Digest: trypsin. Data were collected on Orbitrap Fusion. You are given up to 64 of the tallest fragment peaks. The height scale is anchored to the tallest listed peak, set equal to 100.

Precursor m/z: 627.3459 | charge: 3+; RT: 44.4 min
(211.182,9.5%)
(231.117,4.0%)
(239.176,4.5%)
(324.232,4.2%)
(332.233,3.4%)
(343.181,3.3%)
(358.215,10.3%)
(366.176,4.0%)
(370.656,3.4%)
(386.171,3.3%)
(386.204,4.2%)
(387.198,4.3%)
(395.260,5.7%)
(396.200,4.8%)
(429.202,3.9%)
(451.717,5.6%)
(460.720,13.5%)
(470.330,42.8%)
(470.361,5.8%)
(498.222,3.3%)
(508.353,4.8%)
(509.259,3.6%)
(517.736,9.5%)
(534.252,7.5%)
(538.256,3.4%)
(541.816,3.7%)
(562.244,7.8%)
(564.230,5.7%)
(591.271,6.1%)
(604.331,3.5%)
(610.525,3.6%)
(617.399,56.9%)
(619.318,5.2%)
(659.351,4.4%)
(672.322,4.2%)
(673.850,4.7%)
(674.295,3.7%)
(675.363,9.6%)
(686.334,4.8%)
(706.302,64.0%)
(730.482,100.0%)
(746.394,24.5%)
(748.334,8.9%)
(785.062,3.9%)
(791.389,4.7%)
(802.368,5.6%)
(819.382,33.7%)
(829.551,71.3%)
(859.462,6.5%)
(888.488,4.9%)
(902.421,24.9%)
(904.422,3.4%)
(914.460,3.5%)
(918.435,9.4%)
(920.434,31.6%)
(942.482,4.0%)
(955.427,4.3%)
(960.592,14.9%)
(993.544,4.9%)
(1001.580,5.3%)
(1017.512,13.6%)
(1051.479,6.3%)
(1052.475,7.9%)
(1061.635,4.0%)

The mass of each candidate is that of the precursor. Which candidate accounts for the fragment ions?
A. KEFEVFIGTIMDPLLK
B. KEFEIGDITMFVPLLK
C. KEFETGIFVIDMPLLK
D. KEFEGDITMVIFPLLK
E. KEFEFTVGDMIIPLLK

D, i.e. KEFEGDITMVIFPLLK.

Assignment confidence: 0.99
Peak annotations:
470.330: y4
617.399: y5
730.482: y6
829.551: y7
960.592: y8
1061.635: y9
534.252: b4
591.271: b5
706.302: b6
819.382: b7
920.434: b8
460.720: b8²⁺
1051.479: b9
387.198: b3-H2O
902.421: b8-H2O
451.717: b8-H2O²⁺
791.389: a7
231.117: MV internal
1052.475: b9 13C